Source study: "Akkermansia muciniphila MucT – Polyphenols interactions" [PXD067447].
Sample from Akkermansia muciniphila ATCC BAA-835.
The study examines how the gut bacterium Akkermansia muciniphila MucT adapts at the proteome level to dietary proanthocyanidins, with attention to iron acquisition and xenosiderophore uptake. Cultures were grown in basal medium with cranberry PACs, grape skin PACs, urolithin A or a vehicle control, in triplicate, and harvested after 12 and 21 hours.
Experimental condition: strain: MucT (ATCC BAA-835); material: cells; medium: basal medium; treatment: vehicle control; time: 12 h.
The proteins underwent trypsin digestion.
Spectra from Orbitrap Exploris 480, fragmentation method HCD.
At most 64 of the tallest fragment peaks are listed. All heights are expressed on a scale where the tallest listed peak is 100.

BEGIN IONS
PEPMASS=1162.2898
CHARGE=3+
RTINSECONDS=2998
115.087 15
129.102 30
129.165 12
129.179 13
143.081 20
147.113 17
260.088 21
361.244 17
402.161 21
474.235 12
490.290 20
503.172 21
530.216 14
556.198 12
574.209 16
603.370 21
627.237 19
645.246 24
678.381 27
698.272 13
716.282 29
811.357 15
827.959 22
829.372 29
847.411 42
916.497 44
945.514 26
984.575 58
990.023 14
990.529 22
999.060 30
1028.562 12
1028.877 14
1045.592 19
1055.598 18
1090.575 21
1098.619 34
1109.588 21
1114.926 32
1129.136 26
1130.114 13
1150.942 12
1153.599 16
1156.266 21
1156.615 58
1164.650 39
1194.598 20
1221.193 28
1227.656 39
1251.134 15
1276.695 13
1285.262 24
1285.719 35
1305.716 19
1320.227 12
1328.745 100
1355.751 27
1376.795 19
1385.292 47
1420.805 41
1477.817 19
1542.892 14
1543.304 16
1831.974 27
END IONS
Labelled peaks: a(2)+ 115.087, y(1)-H2O+ 129.102, b(2)+ 143.081, y(1)+ 147.113, internal SGD 260.088, y(3)+ 361.244, b(5)+ 402.161, y(4)+ 490.290, b(6)+ 530.216, y(5)+ 603.370, b(7)-H2O+ 627.237, b(7)+ 645.246, y(12)++ 678.381, b(8)-H2O+ 698.272, b(8)+ 716.282, b(9)-H2O+ 811.357, y(14)++ 827.959, b(9)+ 829.372, y(9)+ 984.575, y(17)++ 999.060, y(18)++ 1055.598, y(10)+ 1098.619, y(30)+++ 1114.926, y(19)++ 1129.136, precursor-H2O+++ 1156.266, precursor-NH3+++ 1156.615, y(20)++ 1164.650, y(21)++ 1221.193, y(11)+ 1227.656, b(23)++ 1251.134, y(22)-NH3++ 1276.695, y(23)-NH3++ 1320.227, y(23)++ 1328.745, y(12)+ 1355.751, y(24)++ 1385.292, y(25)++ 1420.805
Top candidate: AASGDQDALSQLAFIKVDWLKENPANVIETLK, 99%
Error: +6.5 ppm; Cleavages seen: 20 of 31; From protein: Sel1 domain protein repeat-containing protein (Amuc_2163, B2UPU2); Residues: 176-207; Neutral mass: 3483.848 Da